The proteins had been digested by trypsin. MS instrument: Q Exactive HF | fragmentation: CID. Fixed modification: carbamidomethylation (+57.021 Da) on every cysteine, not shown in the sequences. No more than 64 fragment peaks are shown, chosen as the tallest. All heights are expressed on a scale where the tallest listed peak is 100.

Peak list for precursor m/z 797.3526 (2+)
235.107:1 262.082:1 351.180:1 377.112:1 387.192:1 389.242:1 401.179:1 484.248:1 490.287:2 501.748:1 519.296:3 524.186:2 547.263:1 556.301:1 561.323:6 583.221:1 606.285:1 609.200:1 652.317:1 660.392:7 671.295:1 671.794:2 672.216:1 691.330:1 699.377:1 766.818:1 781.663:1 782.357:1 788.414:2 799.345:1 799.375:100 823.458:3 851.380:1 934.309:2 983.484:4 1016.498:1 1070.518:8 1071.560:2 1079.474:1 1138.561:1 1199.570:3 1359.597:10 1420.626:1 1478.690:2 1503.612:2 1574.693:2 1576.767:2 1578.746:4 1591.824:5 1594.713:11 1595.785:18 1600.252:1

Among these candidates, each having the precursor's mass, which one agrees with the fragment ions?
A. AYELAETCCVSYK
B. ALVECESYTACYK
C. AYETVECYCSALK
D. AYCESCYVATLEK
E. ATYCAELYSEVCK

It is D, AYCESCYVATLEK. Counting the matched b and y ions gives 2 for A, 0 for B, 2 for C, 12 for D and 0 for E.

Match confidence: 0.99
Peak identities: 235.107 [b2+]; 377.112 [internal CES]; 389.242 [y3+]; 490.287 [y4+]; 524.186 [b4+]; 561.323 [y5+]; 660.392 [y6+]; 671.295 [y11-H2O++]; 671.794 [y11-NH3++]; 823.458 [y7+]; 934.309 [b7+]; 983.484 [y8+]; 1070.518 [y9+]; 1199.570 [y10+]; 1359.597 [y11+]